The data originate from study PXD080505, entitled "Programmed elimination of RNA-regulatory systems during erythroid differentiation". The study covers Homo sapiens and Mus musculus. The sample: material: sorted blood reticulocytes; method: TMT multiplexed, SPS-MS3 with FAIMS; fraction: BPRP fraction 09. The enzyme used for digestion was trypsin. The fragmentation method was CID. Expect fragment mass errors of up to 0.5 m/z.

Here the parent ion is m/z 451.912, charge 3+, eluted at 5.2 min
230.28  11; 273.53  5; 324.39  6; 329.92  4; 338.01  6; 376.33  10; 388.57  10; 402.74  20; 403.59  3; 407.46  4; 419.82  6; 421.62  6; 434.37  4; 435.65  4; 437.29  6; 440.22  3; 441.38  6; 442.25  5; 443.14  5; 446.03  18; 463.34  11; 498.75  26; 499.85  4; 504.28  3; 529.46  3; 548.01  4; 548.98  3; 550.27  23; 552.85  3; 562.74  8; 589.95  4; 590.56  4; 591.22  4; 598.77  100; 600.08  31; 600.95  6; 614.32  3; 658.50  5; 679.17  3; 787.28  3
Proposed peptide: [TMT6plex]-C[Carbamidomethyl]REESSK[TMT6plex] [98%]
Elemental formula: C49[13C]8H98N14[15N]2O19S; Monoisotopic mass: 1352.7124 Da; Intensity explained: 16%; Bond coverage: 3 of 6; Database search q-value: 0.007; From protein: Centrosomal protein of 170 kDa (Cep170, Q6A065); Protein's organism: Mus musculus; Residues the ladder does not order: C1-E4
Fragment assignments:
230.28  11 ?; 273.53  5 ?; 324.39  6 ?; 329.92  4 ?; 338.01  6 ?; 376.33  10 y1; 388.57  10 ?; 402.74  20 b4++; 403.59  3 ?; 407.46  4 ?; 419.82  6 ?; 421.62  6 ?; 434.37  4 ?; 435.65  4 ?; 437.29  6 ?; 440.22  3 ?; 441.38  6 ?; 442.25  5 ?; 443.14  5 ?; 446.03  18 ?; 463.34  11 y2; 498.75  26 ?; 499.85  4 ?; 504.28  3 ?; 529.46  3 ?; 548.01  4 ?; 548.98  3 ?; 550.27  23 y3; 552.85  3 ?; 562.74  8 ?; 589.95  4 ?; 590.56  4 ?; 591.22  4 ?; 598.77  100 ?; 600.08  31 ?; 600.95  6 ?; 614.32  3 ?; 658.50  5 ?; 679.17  3 ?; 787.28  3 ?